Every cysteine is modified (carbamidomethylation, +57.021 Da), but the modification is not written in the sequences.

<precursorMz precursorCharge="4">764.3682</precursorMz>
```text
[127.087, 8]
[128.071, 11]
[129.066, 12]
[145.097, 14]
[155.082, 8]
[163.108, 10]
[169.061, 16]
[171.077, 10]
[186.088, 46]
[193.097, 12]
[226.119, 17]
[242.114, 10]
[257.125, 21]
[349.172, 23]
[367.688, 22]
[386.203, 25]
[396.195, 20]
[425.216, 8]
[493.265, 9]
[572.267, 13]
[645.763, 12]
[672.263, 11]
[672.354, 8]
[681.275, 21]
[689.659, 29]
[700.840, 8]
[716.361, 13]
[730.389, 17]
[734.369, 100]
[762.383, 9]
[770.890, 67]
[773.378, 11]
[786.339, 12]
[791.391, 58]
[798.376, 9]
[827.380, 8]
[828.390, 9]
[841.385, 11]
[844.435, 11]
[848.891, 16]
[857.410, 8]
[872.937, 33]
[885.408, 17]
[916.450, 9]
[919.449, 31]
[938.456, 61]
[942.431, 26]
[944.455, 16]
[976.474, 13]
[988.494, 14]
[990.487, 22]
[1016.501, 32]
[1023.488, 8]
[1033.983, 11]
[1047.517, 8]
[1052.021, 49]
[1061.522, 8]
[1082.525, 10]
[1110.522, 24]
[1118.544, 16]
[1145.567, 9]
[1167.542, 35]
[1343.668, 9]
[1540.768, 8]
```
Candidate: no confident match

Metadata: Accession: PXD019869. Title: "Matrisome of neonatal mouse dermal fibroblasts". Derived from Mus musculus. Sample details: material: extracellular matrix deposited by neonatal dermal fibroblasts; genotype: wild type; extract: decellularized matrix, urea solubilized, deglycosylated, Lys-C/trypsin digest. The protease used was trypsin. Source instrument: LTQ Orbitrap Velos.